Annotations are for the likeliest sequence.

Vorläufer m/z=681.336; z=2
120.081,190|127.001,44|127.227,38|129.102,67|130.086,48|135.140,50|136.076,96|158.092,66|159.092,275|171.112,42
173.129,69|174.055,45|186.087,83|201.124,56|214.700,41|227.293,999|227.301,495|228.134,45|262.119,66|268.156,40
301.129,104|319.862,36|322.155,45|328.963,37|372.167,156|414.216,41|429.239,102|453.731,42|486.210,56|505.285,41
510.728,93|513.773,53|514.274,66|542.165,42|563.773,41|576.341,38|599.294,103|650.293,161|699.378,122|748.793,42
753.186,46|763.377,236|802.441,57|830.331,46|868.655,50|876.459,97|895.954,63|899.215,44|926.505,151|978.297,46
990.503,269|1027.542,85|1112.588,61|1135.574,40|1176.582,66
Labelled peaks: 322.155 (y2 +M(+15.99)R), 650.293 (y5 +QAE), 763.377 (y6 +I), 876.459 (y7 +I), 990.503 (y8 +N), 1176.582 (y9 +W), 186.087 (b2 +NA), 372.167 (b3 +W), 486.210 (b4 +N), 599.294 (b5 +I), 699.378 (y6-CH4SO), 926.505 (y8-CH4SO), 1112.588 (y9-CH4SO), 158.092 (a2), 414.216 (int WNI), 159.092 (immonium W)
Peptide: NAWNIIQAEM(+15.99)R
Chance of being right: 99%
Alternative assignments: n/a
Chemical formula: C58H92N18O18S
Intensity explained: 35%
Bonds covered: 6 of 10
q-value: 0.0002
Source protein: Tetraspanin-9 (TSPAN9, O75954)
Protein positions: 136-146
Protein's organism: Homo sapiens
Observed mass: 1360.657 Da

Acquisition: The sample derives from Homo sapiens. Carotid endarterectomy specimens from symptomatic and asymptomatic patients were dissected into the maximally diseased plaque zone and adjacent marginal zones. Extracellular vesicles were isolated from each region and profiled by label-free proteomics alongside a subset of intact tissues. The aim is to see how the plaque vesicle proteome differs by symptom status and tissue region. Digestion of the proteins employed trypsin. Precursors were fragmented using HCD; instrument: Orbitrap Exploris 480.